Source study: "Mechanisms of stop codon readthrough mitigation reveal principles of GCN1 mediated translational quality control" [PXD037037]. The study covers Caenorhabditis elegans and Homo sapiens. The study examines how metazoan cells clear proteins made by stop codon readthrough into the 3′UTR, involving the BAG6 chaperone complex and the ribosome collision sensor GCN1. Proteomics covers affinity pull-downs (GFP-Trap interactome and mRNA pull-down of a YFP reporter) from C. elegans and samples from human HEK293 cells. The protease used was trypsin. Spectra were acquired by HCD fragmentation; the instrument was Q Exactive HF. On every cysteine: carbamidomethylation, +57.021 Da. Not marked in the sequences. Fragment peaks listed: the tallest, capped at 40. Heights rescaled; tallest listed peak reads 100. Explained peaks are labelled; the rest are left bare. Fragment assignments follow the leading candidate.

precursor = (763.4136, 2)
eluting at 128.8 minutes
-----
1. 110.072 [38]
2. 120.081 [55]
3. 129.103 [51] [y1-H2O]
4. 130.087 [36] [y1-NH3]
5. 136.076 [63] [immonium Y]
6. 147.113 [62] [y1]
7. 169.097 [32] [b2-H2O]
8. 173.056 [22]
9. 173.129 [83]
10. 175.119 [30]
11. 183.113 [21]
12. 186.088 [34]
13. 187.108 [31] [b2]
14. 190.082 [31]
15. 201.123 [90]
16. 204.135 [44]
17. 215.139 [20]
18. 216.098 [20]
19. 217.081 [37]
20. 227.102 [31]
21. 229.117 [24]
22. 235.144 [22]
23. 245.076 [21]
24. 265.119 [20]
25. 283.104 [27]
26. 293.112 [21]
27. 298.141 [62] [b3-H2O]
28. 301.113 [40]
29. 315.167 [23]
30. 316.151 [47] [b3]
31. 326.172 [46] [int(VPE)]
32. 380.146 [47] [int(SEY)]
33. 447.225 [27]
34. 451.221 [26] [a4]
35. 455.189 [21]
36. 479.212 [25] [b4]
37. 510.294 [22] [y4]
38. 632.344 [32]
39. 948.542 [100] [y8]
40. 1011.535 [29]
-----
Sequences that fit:
1. VSEYVPEVITYVK, confident
Precursor mass error: +3.3 ppm | Source protein: Cysteine--tRNA ligase, cytoplasmic (cars-1, O76618) | Residues: 397-409 | Taxon: Caenorhabditis elegans | Residues the ladder does not order: V1-S2, P6-I9, T10-V12